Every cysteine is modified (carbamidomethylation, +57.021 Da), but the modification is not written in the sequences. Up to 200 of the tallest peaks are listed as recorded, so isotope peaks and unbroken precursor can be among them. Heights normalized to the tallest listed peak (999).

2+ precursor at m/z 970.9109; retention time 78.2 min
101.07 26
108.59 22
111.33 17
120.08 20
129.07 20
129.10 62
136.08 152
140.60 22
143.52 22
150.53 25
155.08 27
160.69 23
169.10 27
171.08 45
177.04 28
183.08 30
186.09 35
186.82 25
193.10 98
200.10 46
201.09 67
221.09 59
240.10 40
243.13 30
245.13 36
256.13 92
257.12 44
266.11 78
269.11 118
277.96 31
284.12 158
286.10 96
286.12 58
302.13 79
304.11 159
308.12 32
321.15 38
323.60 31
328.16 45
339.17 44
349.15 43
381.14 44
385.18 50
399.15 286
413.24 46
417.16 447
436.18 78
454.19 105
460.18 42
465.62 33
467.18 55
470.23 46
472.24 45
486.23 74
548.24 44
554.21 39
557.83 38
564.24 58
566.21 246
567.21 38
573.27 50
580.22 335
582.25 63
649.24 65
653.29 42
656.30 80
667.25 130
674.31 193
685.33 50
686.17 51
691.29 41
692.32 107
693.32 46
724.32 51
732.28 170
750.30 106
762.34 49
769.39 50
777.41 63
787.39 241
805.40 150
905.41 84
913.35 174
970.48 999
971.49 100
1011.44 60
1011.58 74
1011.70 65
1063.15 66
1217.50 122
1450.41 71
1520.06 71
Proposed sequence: (ac)-ASTDYSTYSQAAAQQGYS
Reliability: 99%
Modifications: acetylation on the N-terminus
Elemental formula: C82H117N21O34
Theoretical neutral mass: 1939.8072 Da
Precursor mass error: +0.0 ppm
Bond coverage: 10 of 17
Observed mass: 1939.807 Da
Residues the ladder does not order: A1-S2, T7-A11, Q15-G16, Y17-S18
Peak labels:
- imm Q, 101.07
- imm Y, 136.08
- b2-H2O+, 183.08
- int QG, 186.09
- int GY-CO, 193.10
- int QA, 200.10
- b2+, 201.09
- int GY, 221.09
- int QQ, 257.12
- y2+, 269.11
- b3-H2O+, 284.12
- int STD-H2O, 286.10
- b3+, 302.13
- int STD, 304.11
- y3-H2O+, 308.12
- int AQQ, 328.16
- int QGY, 349.15
- int AQQG, 385.18
- b4-H2O+, 399.15
- b4+, 417.16
- y4-H2O+, 436.18
- y4+, 454.19
- int STDY, 467.18
- y5-H2O+, 564.24
- b5+, 580.22
- y5+, 582.25
- b6-H2O+, 649.24
- y6+, 653.29
- b6+, 667.25
- y7+, 724.32
- b7-H2O+, 750.30
- y9-H2O+, 905.41
- b8-H2O+, 913.35
- b11+, 1217.50

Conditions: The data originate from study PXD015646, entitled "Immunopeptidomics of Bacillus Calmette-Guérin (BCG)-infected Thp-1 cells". The study looks for mycobacterial peptides presented by HLA molecules on THP-1 macrophages infected with BCG, to find new tuberculosis vaccine antigens. HLA class I (W6/32) peptides were eluted from infected cells under several conditions (live or heat-killed BCG, with or without IFN-gamma plus anti-IL10, harvested at 1 or 7 days). Each sample was split into two HPLC fraction pools. PMA-differentiated THP-1 cells infected with BCG-GFP; lysis, immunoprecipitation with W6/32 (HLA class I), acid elution, RP-HPLC cleanup into two pooled fractions (odd/even); nanoLC-MS/MS on Orbitrap Fusion Lumos, HCD, searched with no enzyme specificity. Experimental condition: organism: Homo sapiens infected with Mycobacterium bovis BCG; strain: THP-1; material: macrophage-like cells (PMA-differentiated); treatment: infection with BCG-GFP; extract: HLA class I-bound peptides (W6/32 immunoprecipitation); fraction: pooled odd HPLC fractions. Data were acquired on peptides that had not been treated with a protease. For these measurements the instrument was Orbitrap Fusion Lumos.